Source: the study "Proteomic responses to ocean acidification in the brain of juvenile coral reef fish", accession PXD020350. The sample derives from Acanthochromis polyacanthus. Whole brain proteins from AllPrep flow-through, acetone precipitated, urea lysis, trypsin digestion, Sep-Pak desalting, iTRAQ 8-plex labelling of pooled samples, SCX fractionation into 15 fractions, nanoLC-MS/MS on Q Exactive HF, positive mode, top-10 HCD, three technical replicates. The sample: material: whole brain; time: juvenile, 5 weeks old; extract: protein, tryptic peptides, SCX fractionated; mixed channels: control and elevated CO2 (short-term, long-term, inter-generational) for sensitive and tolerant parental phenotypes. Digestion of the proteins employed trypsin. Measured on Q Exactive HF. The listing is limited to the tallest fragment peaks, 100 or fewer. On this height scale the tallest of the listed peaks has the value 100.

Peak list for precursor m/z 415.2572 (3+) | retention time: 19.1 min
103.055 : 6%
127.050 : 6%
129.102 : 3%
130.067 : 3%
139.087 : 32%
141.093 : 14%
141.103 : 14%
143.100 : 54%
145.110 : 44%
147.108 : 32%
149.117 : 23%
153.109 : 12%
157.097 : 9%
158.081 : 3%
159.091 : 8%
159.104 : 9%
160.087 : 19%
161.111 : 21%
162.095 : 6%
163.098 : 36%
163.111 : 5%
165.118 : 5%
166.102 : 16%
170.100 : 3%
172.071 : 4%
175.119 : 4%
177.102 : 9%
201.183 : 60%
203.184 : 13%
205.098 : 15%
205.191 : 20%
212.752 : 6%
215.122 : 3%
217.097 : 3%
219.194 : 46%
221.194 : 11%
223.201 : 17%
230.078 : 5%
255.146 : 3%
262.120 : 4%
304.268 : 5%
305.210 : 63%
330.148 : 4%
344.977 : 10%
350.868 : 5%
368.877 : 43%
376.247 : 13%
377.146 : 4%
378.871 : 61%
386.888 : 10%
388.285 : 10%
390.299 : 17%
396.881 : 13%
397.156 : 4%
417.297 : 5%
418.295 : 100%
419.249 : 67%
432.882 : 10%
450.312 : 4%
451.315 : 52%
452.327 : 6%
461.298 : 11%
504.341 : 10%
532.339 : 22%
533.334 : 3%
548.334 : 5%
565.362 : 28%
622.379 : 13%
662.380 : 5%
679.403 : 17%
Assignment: [+304.2054]-IFGGGGK[+304.2054]
Match probability: 75%
Other possibilities: [+304.2054]-LFGGGGK[+304.2054] (prob. 25%)
Observed mass: 1242.750 Da
Peaks accounted for (first sequence):
intact tag	305.21
a(1)	390.30
b(1)	418.30
y(1)	451.32
y(3)-17	548.33
b(2)	565.36
b(3)	622.38
y(5)-17	662.38
b(4)	679.40